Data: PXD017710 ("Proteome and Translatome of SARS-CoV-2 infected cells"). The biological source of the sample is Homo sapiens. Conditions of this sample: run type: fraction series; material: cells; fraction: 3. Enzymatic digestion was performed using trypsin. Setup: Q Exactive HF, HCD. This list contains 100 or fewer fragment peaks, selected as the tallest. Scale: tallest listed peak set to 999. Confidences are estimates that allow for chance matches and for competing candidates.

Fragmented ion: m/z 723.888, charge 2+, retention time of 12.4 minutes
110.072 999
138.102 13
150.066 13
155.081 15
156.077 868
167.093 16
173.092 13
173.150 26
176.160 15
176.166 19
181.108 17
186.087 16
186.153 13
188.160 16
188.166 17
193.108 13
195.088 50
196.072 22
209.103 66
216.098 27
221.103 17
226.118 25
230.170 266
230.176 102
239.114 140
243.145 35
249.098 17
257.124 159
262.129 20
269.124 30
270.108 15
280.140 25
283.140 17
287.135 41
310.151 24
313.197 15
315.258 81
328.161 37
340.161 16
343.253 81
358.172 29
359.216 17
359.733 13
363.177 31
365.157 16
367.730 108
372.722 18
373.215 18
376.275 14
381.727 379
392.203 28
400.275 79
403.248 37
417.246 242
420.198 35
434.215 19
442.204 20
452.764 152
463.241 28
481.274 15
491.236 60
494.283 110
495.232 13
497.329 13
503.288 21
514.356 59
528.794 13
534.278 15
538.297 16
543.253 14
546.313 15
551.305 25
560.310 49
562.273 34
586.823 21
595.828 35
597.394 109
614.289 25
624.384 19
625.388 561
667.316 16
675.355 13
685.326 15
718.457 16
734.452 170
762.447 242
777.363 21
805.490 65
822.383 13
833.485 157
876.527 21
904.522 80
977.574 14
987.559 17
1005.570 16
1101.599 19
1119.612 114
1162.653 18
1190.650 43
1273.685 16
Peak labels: 156.077 -> y1, 257.124 -> y2, 328.161 -> y3, 442.204 -> y4, 543.253 -> y5, 614.289 -> y6, 685.326 -> y7, 822.383 -> y8, 343.253 -> b1, 400.275 -> b2, 497.329 -> b3, 625.388 -> b4, 762.447 -> b5, 833.485 -> b6, 417.246 -> b6²⁺, 904.522 -> b7, 452.764 -> b7²⁺, 1005.570 -> b8, 503.288 -> b8²⁺, 1119.612 -> b9, 560.310 -> b9²⁺, 1190.650 -> b10, 595.828 -> b10²⁺, 239.114 -> y2-H2O, 310.151 -> y3-H2O, 667.316 -> y7-H2O, 987.559 -> b8-H2O, 494.283 -> b8-H2O²⁺, 1101.599 -> b9-H2O, 551.305 -> b9-H2O²⁺, 586.823 -> b10-H2O²⁺, 1273.685 -> b11-H2O, 315.258 -> a1, 597.394 -> a4, 734.452 -> a5, 805.490 -> a6, 876.527 -> a7, 977.574 -> a8, 1162.653 -> a10, 155.081 -> internal GP, 173.092 -> internal AT, 181.108 -> internal HA-CO, 186.087 -> internal NA, 209.103 -> internal HA, 216.098 -> internal TN, 226.118 -> internal PQ, 269.124 -> internal ATN-H2O, 280.140 -> internal HAA, 283.140 -> internal GPQ, 287.135 -> internal ATN, 358.172 -> internal AATN, 363.177 -> internal PQH, 420.198 -> internal GPQH, 434.215 -> internal PQHA, 110.072 -> immonium H, 230.170 -> intact tag
Likeliest peptide: [+229.1629]-IGPQHAATNATH
Reliability: very strong, 99%
Explained intensity: 79%
From protein: Ras-related protein Rab-2A (RAB2A, P61019)
Precursor neutral mass: 1445.761 Da
Cleavage: one end was not made by the enzyme
Residues whose order the peaks leave open: none